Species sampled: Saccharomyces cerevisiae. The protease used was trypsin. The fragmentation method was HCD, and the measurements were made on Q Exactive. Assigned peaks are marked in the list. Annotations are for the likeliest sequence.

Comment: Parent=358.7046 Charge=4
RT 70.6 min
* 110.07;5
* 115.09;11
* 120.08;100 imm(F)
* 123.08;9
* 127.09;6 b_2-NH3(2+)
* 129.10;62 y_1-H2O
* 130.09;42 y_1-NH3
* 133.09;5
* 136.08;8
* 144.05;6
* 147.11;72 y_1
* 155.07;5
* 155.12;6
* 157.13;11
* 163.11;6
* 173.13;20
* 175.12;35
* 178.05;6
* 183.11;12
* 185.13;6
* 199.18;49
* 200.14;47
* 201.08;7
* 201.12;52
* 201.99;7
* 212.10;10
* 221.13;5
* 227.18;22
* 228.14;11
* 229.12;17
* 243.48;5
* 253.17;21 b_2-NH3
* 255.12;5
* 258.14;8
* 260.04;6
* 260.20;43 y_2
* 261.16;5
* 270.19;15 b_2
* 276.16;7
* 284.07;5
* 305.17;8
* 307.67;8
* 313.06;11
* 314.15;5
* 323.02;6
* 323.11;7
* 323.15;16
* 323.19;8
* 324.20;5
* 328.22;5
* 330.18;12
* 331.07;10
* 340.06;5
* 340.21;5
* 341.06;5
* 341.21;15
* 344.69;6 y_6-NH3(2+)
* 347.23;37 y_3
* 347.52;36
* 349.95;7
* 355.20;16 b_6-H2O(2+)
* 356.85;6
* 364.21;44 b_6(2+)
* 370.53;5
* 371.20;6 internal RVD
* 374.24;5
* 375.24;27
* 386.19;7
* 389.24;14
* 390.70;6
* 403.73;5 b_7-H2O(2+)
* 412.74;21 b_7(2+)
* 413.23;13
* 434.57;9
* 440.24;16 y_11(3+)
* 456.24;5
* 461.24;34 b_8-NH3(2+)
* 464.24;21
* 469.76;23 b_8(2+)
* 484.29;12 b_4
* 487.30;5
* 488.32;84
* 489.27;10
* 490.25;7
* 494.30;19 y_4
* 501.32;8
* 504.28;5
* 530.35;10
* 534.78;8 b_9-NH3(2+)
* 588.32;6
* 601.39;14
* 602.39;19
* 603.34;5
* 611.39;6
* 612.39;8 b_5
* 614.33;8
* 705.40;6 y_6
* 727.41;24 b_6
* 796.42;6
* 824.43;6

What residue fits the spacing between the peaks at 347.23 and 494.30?
The interval measures 147.07 and matches phenylalanine (F), residue mass 147.07.

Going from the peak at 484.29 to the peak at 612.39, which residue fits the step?
Difference 128.10, in line with lysine (K) (residue mass 128.09).

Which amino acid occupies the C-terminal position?
K (lysine).

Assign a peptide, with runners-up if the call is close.
IRVDKDPNFSIK (very strong)

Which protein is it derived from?
DnaJ homolog 1, mitochondrial (MDJ1, P35191), residues 347 to 358.